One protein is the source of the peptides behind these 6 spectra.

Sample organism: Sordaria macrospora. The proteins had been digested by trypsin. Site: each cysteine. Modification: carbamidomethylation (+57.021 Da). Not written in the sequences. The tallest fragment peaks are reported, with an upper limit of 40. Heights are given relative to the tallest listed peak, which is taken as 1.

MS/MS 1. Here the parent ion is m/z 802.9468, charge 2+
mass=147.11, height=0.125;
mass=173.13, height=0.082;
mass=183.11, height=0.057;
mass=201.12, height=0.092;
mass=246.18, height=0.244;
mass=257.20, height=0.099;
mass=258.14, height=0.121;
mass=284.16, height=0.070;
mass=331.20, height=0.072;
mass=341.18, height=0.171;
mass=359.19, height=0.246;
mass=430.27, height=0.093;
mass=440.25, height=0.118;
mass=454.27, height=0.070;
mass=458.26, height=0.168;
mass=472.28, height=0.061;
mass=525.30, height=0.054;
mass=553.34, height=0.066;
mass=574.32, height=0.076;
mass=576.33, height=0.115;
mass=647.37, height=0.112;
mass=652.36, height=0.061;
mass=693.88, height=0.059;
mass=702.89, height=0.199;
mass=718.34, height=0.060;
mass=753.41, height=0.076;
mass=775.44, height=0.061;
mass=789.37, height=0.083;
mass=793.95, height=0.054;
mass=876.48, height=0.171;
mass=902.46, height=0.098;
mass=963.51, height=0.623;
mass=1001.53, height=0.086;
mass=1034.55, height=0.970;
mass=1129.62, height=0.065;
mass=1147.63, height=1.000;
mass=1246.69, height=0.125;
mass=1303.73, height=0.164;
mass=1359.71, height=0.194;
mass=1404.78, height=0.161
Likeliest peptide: VTTGVLASTQASKDVK - near certain, 99%
Annotated peaks: 147.11 is y1, 246.18 is y2, 576.33 is y5, 647.37 is y6, 775.44 is y7, 876.48 is y8, 963.51 is y9, 1034.55 is y10, 1147.63 is y11, 574.32 is y11^2, 1246.69 is y12, 1303.73 is y13, 652.36 is y13^2, 1404.78 is y14, 702.89 is y14^2, 753.41 is y15^2, 201.12 is b2, 359.19 is b4, 458.26 is b5, 1359.71 is b14, 472.28 is y4-NH3, 1129.62 is y11-H2O, 693.88 is y14-H2O^2, 183.11 is b2-H2O, 284.16 is b3-H2O, 341.18 is b4-H2O, 440.25 is b5-H2O, 553.34 is b6-H2O, 173.13 is a2, 331.20 is a4, 793.95 is precursor-H2O^2, 258.14 is internal TGV

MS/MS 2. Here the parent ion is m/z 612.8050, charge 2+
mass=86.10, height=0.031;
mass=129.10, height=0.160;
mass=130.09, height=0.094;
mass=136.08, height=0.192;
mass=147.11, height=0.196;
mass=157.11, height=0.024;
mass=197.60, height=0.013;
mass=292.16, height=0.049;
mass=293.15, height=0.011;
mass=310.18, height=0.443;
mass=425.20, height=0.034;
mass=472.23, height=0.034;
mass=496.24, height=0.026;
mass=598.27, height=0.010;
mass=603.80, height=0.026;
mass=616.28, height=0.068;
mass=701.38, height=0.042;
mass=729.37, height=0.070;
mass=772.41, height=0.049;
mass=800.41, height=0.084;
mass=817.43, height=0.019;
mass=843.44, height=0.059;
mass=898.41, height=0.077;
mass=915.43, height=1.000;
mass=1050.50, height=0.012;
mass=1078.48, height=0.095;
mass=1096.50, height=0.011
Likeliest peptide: RWEGSIADYK - near certain, 99%
Annotated peaks: 147.11 is y1, 310.18 is y2, 425.20 is y3, 496.24 is y4, 472.23 is b3, 616.28 is b5, 729.37 is b6, 800.41 is b7, 915.43 is b8, 129.10 is y1-H2O, 130.09 is y1-NH3, 292.16 is y2-H2O, 293.15 is y2-NH3, 598.27 is b5-H2O, 898.41 is b8-NH3, 701.38 is a6, 772.41 is a7, 603.80 is precursor-H2O^2, 86.10 is imm. L/I, 136.08 is imm. Y

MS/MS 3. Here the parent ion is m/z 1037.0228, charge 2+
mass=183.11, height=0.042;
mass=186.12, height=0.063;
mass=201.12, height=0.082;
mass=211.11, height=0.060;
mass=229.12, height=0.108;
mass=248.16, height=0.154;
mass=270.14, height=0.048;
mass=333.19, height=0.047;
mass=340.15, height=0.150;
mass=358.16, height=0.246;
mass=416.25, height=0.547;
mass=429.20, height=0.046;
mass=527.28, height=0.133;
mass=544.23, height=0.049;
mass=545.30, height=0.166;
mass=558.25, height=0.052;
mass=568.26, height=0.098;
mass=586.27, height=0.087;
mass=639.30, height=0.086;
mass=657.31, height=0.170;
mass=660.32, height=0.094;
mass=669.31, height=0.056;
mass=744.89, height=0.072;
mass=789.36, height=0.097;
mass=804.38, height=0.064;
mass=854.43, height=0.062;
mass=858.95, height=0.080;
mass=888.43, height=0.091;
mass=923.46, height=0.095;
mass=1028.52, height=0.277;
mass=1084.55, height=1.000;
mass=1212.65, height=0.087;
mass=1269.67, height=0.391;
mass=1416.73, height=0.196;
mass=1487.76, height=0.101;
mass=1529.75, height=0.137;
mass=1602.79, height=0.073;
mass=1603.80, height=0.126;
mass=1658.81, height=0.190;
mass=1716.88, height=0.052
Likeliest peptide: EVELDAFGKPVVEDEPATK - near certain, 99%
Annotated peaks: 248.16 is y2, 416.25 is y4, 545.30 is y5, 660.32 is y6, 789.36 is y7, 888.43 is y8, 1084.55 is y10, 1212.65 is y11, 1269.67 is y12, 1416.73 is y13, 1487.76 is y14, 1602.79 is y15, 229.12 is b2, 358.16 is b3, 586.27 is b5, 657.31 is b6, 804.38 is b7, 527.28 is y5-H2O, 211.11 is b2-H2O, 340.15 is b3-H2O, 568.26 is b5-H2O, 639.30 is b6-H2O, 201.12 is a2, 1028.52 is precursor-NH3^2, 186.12 is internal GK, 270.14 is internal PAT, 333.19 is internal FGK, 429.20 is internal ELDA, 1603.80 is y15 M+1

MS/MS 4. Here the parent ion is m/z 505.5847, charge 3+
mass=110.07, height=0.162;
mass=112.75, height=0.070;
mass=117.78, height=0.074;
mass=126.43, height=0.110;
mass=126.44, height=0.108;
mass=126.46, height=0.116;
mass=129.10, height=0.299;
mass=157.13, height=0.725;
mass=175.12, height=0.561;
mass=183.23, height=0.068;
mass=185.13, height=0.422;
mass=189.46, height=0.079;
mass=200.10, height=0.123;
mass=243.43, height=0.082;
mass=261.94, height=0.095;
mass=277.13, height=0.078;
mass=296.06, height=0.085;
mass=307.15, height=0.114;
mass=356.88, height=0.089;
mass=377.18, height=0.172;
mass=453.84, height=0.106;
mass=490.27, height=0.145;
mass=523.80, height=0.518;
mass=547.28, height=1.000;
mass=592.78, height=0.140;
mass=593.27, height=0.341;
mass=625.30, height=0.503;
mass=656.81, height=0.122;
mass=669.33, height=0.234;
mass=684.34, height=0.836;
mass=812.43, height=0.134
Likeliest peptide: LAQQM(ox)DKHGLSDR - near certain, 99%
Annotated peaks: 175.12 is y1, 377.18 is y3, 490.27 is y4, 547.28 is y5, 684.34 is y6, 812.43 is y7, 185.13 is b2, 592.78 is y10-H2O^2, 593.27 is y10-NH3^2, 656.81 is y11-H2O^2, 157.13 is a2, 200.10 is internal AQ, 110.07 is imm. H

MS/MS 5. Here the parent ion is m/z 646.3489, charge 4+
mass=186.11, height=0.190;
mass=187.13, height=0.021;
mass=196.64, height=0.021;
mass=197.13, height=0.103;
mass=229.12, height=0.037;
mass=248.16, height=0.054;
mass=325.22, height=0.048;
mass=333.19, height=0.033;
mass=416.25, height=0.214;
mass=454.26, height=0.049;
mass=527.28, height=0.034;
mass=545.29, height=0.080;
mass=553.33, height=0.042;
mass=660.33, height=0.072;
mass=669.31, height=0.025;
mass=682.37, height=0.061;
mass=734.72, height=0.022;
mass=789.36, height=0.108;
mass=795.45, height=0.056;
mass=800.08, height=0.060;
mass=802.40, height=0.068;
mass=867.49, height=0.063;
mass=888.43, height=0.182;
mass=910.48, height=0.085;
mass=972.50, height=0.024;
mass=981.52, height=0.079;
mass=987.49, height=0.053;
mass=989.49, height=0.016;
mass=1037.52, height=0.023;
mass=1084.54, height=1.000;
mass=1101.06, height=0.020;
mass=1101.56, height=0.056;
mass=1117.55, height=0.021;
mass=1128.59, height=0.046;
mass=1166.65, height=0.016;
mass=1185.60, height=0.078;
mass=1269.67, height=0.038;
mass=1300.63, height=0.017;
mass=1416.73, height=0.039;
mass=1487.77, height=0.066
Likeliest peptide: GKPVKEVELDAFGKPVVEDEPATK - near certain, 99%
Annotated peaks: 248.16 is y2, 416.25 is y4, 545.29 is y5, 660.33 is y6, 789.36 is y7, 888.43 is y8, 987.49 is y9, 1084.54 is y10, 1269.67 is y12, 1416.73 is y13, 1487.77 is y14, 972.50 is y18^2, 1101.06 is y20^2, 867.49 is b8, 1166.65 is b11, 527.28 is y5-H2O, 197.13 is internal PV, 229.12 is internal EV, 325.22 is internal KPV, 333.19 is internal FGK, 454.26 is internal PVKE, 553.33 is internal PVKEV, 669.31 is internal PVVEDE, 682.37 is internal PVKEVE

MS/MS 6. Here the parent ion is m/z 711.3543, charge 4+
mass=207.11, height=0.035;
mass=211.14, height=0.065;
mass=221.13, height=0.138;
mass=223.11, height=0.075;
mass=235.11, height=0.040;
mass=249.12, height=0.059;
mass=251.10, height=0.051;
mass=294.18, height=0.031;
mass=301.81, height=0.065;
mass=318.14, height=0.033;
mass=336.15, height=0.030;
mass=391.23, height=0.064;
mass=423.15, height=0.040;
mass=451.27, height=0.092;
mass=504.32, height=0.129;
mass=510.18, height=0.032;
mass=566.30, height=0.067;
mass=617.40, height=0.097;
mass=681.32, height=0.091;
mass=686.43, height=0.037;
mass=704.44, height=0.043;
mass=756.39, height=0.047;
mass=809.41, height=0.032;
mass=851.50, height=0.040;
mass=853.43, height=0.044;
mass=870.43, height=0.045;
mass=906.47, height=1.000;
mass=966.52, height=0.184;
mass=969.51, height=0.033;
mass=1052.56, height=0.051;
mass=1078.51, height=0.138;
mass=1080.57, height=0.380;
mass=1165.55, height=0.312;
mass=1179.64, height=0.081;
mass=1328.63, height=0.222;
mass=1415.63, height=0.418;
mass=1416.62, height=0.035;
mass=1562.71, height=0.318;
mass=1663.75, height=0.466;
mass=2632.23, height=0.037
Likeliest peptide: LPPPVLSFDNVTFSYSGDPKDDLYR - near certain, 98%
Annotated peaks: 451.27 is y3, 566.30 is y4, 681.32 is y5, 809.41 is y6, 906.47 is y7, 1078.51 is y9, 1165.55 is y10, 1415.63 is y12, 1562.71 is y13, 1663.75 is y14, 211.14 is b2, 504.32 is b5, 617.40 is b6, 704.44 is b7, 851.50 is b8, 966.52 is b9, 1080.57 is b10, 1179.64 is b11, 207.11 is internal SF-CO, 221.13 is internal TF-CO, 223.11 is internal SY-CO, 235.11 is internal SF, 249.12 is internal TF, 251.10 is internal SY, 294.18 is internal PPV, 318.14 is internal TFS-H2O, 336.15 is internal TFS, 391.23 is internal PPPV, 423.15 is internal YSGD

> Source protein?
ABC transporter domain-containing protein (SMACR_05099, A0A8S8ZWU8).

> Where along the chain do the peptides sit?
GKPVKEVELDAFGKPVVEDEPATK (21-44), EVELDAFGKPVVEDEPATK (26-44), LAQQMDKHGLSDR (54-66), VTTGVLASTQASKDVK (67-82), LPPPVLSFDNVTFSYSGDPKDDLYR (387-411), RWEGSIADYK (591-600).

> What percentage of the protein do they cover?
A total of 88 of 613 residues (14%).